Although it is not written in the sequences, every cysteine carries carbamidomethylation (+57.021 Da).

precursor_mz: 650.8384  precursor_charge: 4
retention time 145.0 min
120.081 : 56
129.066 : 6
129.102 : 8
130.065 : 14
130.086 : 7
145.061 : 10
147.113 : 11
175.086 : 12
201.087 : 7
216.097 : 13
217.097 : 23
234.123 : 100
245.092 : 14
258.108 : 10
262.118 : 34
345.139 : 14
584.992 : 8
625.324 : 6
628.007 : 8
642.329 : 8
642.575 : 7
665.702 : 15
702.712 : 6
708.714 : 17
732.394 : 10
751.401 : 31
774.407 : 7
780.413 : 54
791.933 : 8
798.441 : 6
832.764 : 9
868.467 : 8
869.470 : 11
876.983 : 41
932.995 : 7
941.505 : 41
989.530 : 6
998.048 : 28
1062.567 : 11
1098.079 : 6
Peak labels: 147.113: y1, 798.441: y6, 869.470: y7, 791.933: y14^2+, 876.983: y16^2+, 584.992: y16^3+, 941.505: y17^2+, 628.007: y17^3+, 998.048: y18^2+, 665.702: y18^3+, 1062.567: y19^2+, 708.714: y19^3+, 1098.079: y20^2+, 732.394: y20^3+, 751.401: y21^3+, 780.413: y22^3+, 262.118: b2, 129.102: y1-H2O, 130.086: y1-NH3, 868.467: y16-NH3^2+, 932.995: y17-NH3^2+, 989.530: y18-NH3^2+, 245.092: b2-NH3, 234.123: a2, 129.066: internal GA, 145.061: internal SG, 201.087: internal AE, 216.097: internal QS, 258.108: internal GAE, 345.139: internal SGAE, 120.081: imm. F
Peptide call: NFSGAELEGLVRAAQSTAMNRHIK, probability 90%
PTMs: none | Calculated monoisotopic mass: 2599.3289 Da | Cleavages seen: 11 of 23 | Protein: Vesicle-fusing ATPase (NSF, P46459) | Position in protein: 435-458 | Taxon: Homo sapiens | Precursor neutral mass: 2599.324 Da | Residues the ladder does not order: N1-F2, G9-L10, V11-T17, M19-I23

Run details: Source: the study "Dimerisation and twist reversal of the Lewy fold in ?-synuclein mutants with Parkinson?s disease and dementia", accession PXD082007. The sample under study is from Homo sapiens. Experimental condition: material: brain; extract: sarkosyl-insoluble fraction; method: label-free LC-MS/MS, Q Exactive Plus. The digest was prepared with trypsin. These are HCD spectra.